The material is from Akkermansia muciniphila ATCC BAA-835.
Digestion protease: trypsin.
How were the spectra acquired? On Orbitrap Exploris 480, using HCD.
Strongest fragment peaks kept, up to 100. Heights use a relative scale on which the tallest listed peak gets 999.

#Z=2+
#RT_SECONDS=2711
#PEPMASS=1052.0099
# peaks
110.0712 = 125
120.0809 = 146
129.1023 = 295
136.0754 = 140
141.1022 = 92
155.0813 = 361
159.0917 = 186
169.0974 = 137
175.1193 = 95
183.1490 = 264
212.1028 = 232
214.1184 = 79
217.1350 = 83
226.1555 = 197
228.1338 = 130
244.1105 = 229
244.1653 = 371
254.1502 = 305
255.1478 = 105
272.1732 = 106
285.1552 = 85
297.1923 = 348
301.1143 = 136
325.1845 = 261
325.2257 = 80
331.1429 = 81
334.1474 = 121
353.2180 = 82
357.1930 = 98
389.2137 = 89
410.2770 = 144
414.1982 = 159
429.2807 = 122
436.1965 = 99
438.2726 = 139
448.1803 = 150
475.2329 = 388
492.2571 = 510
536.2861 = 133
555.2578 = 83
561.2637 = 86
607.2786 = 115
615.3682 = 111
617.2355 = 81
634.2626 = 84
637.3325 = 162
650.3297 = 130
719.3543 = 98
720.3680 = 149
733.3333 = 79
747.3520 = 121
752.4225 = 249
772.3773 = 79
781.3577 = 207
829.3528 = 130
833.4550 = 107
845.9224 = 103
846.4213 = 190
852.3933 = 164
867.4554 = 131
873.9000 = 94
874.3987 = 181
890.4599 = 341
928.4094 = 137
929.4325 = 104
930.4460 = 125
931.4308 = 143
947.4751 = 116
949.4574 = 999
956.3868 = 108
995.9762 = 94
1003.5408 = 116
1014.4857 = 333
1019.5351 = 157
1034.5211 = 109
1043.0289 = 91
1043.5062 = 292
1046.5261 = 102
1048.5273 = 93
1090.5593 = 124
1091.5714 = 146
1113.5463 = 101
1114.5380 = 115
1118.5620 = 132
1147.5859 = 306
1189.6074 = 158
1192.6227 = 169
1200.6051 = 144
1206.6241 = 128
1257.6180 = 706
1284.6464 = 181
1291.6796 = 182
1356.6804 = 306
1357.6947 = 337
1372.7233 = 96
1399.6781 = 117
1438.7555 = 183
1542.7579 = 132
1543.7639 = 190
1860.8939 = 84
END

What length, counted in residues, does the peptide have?
The peptide is 17 residues long.

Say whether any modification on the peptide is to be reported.
No.

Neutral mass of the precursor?
Neutral mass: 2102.005 Da; formula: (m/z − 1.00728) × 2.

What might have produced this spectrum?
INGEFWVGWFDHWGKPK - 0.90

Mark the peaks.
110.0712 [immonium H] | 120.0809 [immonium F] | 129.1023 [y(1)-H2O] | 159.0917 [immonium W] | 226.1555 [y(2)-H2O] | 228.1338 [b(2)] | 244.1653 [y(2)] | 285.1552 [b(3)] | 301.1143 [internal NGE] | 414.1982 [b(4)] | 429.2807 [y(4)] | 448.1803 [internal NGEF] | 561.2637 [b(5)] | 615.3682 [y(5)] | 719.3543 [a(6)] | 747.3520 [b(6)] | 752.4225 [y(6)] | 829.3528 [b(13)-NH3(2+)] | 846.4213 [b(7)] | 867.4554 [y(7)] | 929.4325 [y(15)-H2O(2+)] | 930.4460 [b(15)(2+)] | 1043.0289 [precursor-H2O(2+)] | 1043.5062 [precursor-NH3(2+)] | 1200.6051 [y(9)] | 1257.6180 [y(10)] | 1356.6804 [y(11)] | 1357.6947 [y(11) isotope] | 1542.7579 [y(12)] | 1543.7639 [y(12) isotope]
Another precursor seems to contribute: GWLSEMDHGAWLLDGYPR [z=2] - 175.1193 [y(1)] | 244.1105 [b(2)] | 272.1732 [y(2)] | 357.1930 [b(3)] | 492.2571 [y(4)] | 720.3680 [y(6)] | 833.4550 [y(7)] | 956.3868 [b(8)] | 1019.5351 [y(8)] | 1147.5859 [y(10)] | 1284.6464 [y(11)] | 1399.6781 [y(12)]